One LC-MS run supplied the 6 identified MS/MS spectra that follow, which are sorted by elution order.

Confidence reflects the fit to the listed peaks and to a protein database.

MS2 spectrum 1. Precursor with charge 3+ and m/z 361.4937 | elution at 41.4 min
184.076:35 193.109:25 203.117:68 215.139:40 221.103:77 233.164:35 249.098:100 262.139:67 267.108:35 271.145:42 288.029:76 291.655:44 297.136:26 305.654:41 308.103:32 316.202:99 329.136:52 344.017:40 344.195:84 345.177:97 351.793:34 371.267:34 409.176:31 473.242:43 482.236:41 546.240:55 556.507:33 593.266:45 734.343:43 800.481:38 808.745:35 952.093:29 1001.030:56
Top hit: M[Oxidation]FIEHM[Oxidation]DK
Estimated probability: 0.90
Lower-ranked matches: none in contention
Peak identities: y2 at 262.139, y5-H2O(2+) at 329.136, b3-CH4SO at 344.195, y3-CH4SO at 345.177, y3 at 409.176, b4-CH4SO at 473.242, y4-CH4SO at 482.236, y4 at 546.240

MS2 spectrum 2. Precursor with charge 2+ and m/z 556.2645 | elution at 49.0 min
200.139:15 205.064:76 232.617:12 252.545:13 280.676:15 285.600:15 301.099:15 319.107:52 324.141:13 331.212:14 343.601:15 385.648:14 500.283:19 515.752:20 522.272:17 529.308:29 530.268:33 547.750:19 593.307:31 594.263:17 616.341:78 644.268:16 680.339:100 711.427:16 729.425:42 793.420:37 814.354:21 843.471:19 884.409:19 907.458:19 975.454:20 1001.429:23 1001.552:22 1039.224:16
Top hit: M[Oxidation]GNLSATM[Oxidation]VR
Estimated probability: 0.99
Lower-ranked matches: none in contention
Peak identities: b2 at 205.064, b3-H2O at 301.099, b3 at 319.107, y4 at 522.272, y5-CH4SO at 529.308, precursor-NH3(2+) at 547.750, y5 at 593.307, y6-CH4SO at 616.341, y6 at 680.339, y7-CH4SO at 729.425, y7 at 793.420, y8-CH4SO at 843.471, y8 at 907.458

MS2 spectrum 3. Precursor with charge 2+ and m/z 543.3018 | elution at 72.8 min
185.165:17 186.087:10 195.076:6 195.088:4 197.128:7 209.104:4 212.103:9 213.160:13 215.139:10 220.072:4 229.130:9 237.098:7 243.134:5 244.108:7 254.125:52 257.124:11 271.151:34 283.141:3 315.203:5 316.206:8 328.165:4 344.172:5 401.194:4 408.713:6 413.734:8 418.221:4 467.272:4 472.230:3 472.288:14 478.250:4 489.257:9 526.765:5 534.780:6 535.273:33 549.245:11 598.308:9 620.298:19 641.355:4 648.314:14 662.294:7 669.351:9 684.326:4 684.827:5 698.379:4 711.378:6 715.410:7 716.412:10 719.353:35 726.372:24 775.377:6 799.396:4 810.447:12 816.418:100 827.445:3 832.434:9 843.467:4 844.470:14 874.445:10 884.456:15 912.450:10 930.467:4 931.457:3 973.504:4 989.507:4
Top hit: LEQGSVPSLR
Estimated probability: 0.90
Lower-ranked matches: none in contention
Peak identities: a2 at 215.139, b2 at 243.134, y4 at 472.288, y9-NH3(2+) at 478.250, y7-NH3 at 698.379, y7 at 715.410, y8 at 843.467
Likely also present: NRPVMAGWR (2+), giving b2 at 271.151, y3 at 418.221, b4 at 467.272, y4 at 489.257, y5 at 620.298, b6 at 669.351, b7 at 726.372, y7 at 816.418, b8 at 912.450

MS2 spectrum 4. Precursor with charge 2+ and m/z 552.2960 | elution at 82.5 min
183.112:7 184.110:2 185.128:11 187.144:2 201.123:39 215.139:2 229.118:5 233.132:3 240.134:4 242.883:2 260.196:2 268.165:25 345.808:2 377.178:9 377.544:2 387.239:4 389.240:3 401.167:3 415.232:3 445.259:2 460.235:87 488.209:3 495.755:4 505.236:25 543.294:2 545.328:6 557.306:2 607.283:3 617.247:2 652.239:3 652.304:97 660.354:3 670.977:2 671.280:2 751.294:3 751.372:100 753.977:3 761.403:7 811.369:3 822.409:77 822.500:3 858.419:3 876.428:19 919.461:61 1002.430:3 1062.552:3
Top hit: LAPAVFQSDR
Estimated probability: 0.99
Lower-ranked matches: none in contention
Peak identities: b2 at 185.128, int APA at 240.134, int PAV at 268.165, y3 at 377.178, int PAVF at 415.232, y8(2+) at 460.235, y4-NH3 at 488.209, y9(2+) at 495.755, y4 at 505.236, precursor-H2O(2+) at 543.294, y5 at 652.304, y6 at 751.372, y7 at 822.409, y8 at 919.461
Likely also present: DLDTDGVEIK (2+), giving b2 at 229.118, y2 at 260.196, y3 at 389.240, y5 at 545.328, y6 at 660.354, y7 at 761.403, y8 at 876.428

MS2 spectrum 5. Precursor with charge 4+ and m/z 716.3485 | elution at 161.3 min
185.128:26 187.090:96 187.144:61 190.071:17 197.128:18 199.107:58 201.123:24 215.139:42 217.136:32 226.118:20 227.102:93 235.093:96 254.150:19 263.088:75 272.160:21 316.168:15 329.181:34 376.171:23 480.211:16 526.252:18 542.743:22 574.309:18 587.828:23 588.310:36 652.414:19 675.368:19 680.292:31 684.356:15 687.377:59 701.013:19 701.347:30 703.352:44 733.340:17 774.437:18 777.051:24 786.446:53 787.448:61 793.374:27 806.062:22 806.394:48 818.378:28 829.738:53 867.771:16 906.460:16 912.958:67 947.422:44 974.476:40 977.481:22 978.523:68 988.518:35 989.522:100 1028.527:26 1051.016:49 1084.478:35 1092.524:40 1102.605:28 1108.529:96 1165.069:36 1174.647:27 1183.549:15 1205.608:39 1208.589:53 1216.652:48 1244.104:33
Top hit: MMLASLDFEFRPQIVHEDEYVHR
Estimated probability: 0.99
Lower-ranked matches: none in contention
Peak identities: a2 at 235.093, int LAS-H2O at 254.150, b2 at 263.088, int LAS at 272.160, int MLA at 316.168, b3 at 376.171, y8(2+) at 542.743, y4 at 574.309, y16(3+) at 701.013, y16(3+)+i at 701.347, y5 at 703.352, y18(3+) at 777.051, y19(3+) at 806.062, y19(3+)+i at 806.394, y6 at 818.378, y20(3+) at 829.738, y14(2+) at 912.958, y7 at 947.422, y15(2+) at 977.481, y16(2+) at 1051.016, y8 at 1084.478, y17(2+) at 1108.529, y18(2+) at 1165.069, y9 at 1183.549, y19(2+) at 1208.589, y20(2+) at 1244.104
Likely also present: GGFAPM[Oxidation]GVIGAPVGFVNVVESK (3+), giving y6 at 675.368, y7 at 774.437, b11 at 974.476, y9 at 978.523, y11 at 1174.647

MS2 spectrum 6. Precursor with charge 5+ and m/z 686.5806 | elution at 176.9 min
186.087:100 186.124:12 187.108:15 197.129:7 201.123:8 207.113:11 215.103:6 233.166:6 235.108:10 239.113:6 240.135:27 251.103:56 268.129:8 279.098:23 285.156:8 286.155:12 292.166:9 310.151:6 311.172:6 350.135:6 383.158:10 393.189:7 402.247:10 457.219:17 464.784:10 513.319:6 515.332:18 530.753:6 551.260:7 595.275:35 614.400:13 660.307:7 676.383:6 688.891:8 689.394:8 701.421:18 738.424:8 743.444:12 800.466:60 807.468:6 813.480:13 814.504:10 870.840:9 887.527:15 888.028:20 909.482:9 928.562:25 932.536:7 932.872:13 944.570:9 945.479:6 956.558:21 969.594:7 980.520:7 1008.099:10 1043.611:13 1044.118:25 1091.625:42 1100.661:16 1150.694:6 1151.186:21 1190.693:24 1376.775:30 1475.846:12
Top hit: ANVDYASVTAHTIAGAIGIKVWVYKGEVLVQR
Estimated probability: 0.99
Lower-ranked matches: none in contention
Peak identities: b2 at 186.087, int KG at 186.124, int SV at 187.108, int VT at 201.123, int YA-CO at 207.113, int VD at 215.103, int YA at 235.108, int HT at 239.113, int DY-CO at 251.103, b3-NH3 at 268.129, int DY at 279.098, b3 at 285.156, y2-NH3 at 286.155, int YK at 292.166, int TAH at 310.151, int DYA at 350.135, b4-NH3 at 383.158, y3 at 402.247, y8(2+) at 464.784, int KVWV at 513.319, y4 at 515.332, y5 at 614.400, y11(2+) at 688.891, y11(2+)+i at 689.394, y12(2+) at 738.424, y6 at 743.444, y7 at 800.466, y15(2+) at 887.527, y15(2+)+i at 888.028, y8 at 928.562, y26(3+) at 932.536, y26(3+)+i at 932.872, y18(2+) at 1008.099, y19(2+) at 1043.611, y19(2+)+i at 1044.118, y9 at 1091.625, y10 at 1190.693, y11 at 1376.775, y12 at 1475.846

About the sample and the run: The origin of the sample is Chlorobaculum tepidum TLS. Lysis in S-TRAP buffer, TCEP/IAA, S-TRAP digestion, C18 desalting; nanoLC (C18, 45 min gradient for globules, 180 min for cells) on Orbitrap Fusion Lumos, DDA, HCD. Sample details: material: whole cell lysate; time: 20 hours post incubation. Proteins were subjected to digestion with trypsin. Fragmentation: HCD.